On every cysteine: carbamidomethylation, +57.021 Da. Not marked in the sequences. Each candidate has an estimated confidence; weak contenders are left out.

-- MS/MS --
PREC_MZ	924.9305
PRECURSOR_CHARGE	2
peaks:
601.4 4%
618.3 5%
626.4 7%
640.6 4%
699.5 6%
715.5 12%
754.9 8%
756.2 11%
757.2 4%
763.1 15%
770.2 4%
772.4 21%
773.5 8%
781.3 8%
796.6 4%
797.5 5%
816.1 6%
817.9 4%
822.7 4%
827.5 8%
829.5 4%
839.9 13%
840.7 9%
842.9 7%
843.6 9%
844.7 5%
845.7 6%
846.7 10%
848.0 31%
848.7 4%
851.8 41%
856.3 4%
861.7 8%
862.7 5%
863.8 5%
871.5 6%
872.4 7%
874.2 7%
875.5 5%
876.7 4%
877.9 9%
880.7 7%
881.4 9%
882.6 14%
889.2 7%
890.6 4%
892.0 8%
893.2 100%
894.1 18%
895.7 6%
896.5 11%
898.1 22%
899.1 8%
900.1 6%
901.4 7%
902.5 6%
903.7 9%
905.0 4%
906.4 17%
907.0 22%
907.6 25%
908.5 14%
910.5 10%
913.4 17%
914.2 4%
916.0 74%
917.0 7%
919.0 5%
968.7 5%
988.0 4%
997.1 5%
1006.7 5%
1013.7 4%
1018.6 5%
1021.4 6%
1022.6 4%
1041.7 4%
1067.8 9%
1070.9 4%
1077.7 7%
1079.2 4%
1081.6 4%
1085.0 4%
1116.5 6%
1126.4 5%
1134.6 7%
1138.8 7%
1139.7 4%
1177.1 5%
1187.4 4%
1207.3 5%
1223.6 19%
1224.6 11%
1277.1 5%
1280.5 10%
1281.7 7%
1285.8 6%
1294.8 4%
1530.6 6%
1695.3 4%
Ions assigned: 893.2 b10, 916.0 precursor-H2O^2, 772.4 y8, 1223.6 y13, 894.1 b10 iso1, 763.1 y16^2, 839.9 y18^2, 715.5 y7, 896.5 y19^2, 1224.6 y13 iso1, 1280.5 y14, 843.6 y9, 773.5 y8 iso1, 1134.6 b13, 1281.7 y14 iso1, 626.4 b7, 1530.6 b17, 1116.5 b13-H2O, 844.7 y9 iso1, 618.3 y6, 1126.4 y12, 601.4 y6-NH3
Top candidate: GP[+15.9949]PGPM[+15.9949]GPP[+15.9949]GLAGPP[+15.9949]GESGR 30% or GPP[+15.9949]GPM[+15.9949]GPP[+15.9949]GLAGPP[+15.9949]GESGR 20% or GP[+15.9949]PGP[+15.9949]MGPP[+15.9949]GLAGPP[+15.9949]GESGR 5% or GP[+15.9949]PGPM[+15.9949]GP[+15.9949]PGLAGPP[+15.9949]GESGR 5%
Same sequence; the site is what is uncertain.
Observed mass: 1847.846 Da

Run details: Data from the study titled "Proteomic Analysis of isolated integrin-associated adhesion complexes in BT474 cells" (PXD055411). The sample was obtained from Homo sapiens. Isolated adhesion complexes digested to peptides; nanoACQUITY UPLC with 0.1% formic acid/acetonitrile gradient, LTQ-Orbitrap XL, Orbitrap MS at 30,000 resolution, top-12 ion trap MS/MS, dynamic exclusion. Recorded for this sample: strain: BT474; material: isolated integrin-associated adhesion complexes. Expect fragment mass errors of up to 0.5 m/z.